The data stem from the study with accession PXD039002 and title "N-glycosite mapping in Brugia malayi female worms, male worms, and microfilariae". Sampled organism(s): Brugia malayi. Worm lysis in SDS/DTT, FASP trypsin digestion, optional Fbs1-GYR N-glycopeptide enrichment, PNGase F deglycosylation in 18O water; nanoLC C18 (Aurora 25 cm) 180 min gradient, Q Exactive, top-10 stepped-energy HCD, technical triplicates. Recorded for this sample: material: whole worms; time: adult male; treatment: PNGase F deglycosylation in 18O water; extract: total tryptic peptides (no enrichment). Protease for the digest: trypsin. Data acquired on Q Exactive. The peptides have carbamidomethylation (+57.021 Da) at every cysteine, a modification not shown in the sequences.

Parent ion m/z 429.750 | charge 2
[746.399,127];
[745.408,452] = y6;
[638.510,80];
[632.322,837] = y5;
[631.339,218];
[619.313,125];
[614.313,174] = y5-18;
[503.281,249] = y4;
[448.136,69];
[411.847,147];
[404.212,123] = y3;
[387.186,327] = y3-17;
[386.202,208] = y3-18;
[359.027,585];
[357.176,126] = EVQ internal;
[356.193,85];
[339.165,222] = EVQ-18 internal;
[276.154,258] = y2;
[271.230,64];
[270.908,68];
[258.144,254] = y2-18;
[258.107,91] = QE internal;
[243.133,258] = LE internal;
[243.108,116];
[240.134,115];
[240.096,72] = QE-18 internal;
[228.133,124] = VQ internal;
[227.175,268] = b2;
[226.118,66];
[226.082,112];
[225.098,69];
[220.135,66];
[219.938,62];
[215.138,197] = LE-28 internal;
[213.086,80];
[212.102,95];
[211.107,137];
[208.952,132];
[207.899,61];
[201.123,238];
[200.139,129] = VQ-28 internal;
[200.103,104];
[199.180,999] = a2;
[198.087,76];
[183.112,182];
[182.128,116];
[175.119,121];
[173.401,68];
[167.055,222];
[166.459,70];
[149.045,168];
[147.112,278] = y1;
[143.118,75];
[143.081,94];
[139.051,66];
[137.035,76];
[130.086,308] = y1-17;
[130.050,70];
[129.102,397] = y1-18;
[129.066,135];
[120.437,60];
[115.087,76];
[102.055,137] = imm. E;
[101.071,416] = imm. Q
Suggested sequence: ILEVQEK (0.98)
Modifications: none | Chemical formula: C38H67N9O13 | Explained intensity: 60% | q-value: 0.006 | Neutral mass: 857.485 Da | Order taken from the database: none